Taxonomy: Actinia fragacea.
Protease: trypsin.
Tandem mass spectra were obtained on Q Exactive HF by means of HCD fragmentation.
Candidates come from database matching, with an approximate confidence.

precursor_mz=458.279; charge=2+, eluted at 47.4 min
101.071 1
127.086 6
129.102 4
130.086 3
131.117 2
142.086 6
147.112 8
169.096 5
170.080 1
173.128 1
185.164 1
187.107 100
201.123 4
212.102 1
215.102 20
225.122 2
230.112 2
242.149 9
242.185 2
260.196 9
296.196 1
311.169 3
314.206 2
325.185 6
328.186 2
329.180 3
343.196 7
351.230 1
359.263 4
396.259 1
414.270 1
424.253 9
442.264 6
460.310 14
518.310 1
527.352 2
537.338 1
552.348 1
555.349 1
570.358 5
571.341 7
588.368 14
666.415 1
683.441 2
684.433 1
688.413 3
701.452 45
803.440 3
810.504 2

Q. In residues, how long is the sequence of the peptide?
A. The peptide has 8 residues.

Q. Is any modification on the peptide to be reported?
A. No, none.

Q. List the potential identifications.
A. DVLQTVLK (0.99)

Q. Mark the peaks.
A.
imm. Q	101.07
y1-H2O	129.10
y1-NH3	130.09
y1	147.11
int. TV-CO	173.13
a2	187.11
int. TV	201.12
int. QT-H2O	212.10
b2	215.10
int. QT	230.11
int. LQ	242.15
y2-H2O	242.19
y2	260.20
int. TVL-H2O	296.20
int. QTV-H2O	311.17
int. TVL	314.21
int. LQT-H2O	325.19
b3	328.19
int. QTV	329.18
int. LQT	343.20
y6++	351.23
y3	359.26
int. VLQT	442.26
y4	460.31
y5-H2O	570.36
y5-NH3	571.34
y5	588.37
y6-H2O	683.44
y6-NH3	684.43
y6	701.45

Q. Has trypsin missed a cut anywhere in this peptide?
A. None were missed.

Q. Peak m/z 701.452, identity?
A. m/z 701.452 is y6: the last 6 residues (LQTVLK), charge 1+.